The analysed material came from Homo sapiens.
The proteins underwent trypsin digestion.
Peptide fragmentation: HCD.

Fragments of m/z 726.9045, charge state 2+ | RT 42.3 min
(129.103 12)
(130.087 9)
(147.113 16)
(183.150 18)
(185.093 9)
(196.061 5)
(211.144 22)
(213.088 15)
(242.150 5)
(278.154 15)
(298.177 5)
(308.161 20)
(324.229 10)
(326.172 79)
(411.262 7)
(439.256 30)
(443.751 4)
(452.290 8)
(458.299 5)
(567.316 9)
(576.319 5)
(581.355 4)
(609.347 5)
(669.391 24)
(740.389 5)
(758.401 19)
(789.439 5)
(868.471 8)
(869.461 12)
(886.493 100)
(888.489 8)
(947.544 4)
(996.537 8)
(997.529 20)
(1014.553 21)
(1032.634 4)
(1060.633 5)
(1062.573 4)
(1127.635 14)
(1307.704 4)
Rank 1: DPLLQPGRGQIMK, secure
PTMs: none
Molecular formula: C63H109N19O18S
Theoretical neutral mass: 1451.7919 Da
Error: +1.8 ppm
Explained intensity: 87%
Bonds covered: 10 of 12
Protein: D-amino-acid oxidase (DAO, P14920)
Residues: 192-204
Organism: Homo sapiens
Neutral mass: 1451.794 Da
Order taken from the database: G7-R8, G9-Q10
Interpreted peaks: 147.113: y1, 278.154: y2, 576.319: y5, 789.439: y7, 886.493: y8, 443.751: y8^2+, 1014.553: y9, 1127.635: y10, 669.391: y12^2+, 213.088: b2, 326.172: b3, 439.256: b4, 567.316: b5, 1062.573: b10, 129.103: y1-H2O, 130.087: y1-NH3, 869.461: y8-NH3, 997.529: y9-NH3, 308.161: b3-H2O, 185.093: a2, 298.177: a3, 411.262: a4, 183.150: internal-PL-CO, 211.144: internal-PL, 242.150: internal-LQ, 324.229: internal-PLL, 452.290: internal-PLLQ, 609.347: internal-PGRGQI